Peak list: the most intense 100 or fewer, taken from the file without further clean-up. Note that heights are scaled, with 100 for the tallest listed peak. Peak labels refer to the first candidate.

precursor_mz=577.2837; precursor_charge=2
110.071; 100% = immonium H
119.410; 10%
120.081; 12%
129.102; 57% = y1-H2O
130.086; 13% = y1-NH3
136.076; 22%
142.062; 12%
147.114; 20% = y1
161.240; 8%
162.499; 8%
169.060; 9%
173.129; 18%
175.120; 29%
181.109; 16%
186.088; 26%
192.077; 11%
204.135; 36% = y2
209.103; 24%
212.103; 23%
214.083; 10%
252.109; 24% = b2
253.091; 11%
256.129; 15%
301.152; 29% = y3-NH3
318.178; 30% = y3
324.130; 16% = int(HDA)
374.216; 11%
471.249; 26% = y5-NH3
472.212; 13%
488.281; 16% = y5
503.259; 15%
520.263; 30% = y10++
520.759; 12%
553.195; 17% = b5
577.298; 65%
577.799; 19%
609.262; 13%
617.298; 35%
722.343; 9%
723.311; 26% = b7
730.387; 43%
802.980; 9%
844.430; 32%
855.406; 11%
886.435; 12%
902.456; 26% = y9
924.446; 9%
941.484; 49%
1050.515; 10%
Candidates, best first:
#1 [Carbamyl]-AHDADLGINGK: highly likely
Mods: carbamylation on the N-terminus
Bonds covered: 8 of 10
From protein: Protocadherin-12 (PCDH12, Q9NPG4)
Neutral mass: 1152.553 Da
Residues whose order the peaks leave open: D3-D5

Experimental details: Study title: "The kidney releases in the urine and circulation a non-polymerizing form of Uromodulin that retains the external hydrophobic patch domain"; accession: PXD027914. The sample was taken from Homo sapiens. Sample details: material: urine; method: Orbitrap Exploris 480, FAIMS 3 compensation voltages, 180 min gradient. Protease: trypsin. Precursors were fragmented using HCD.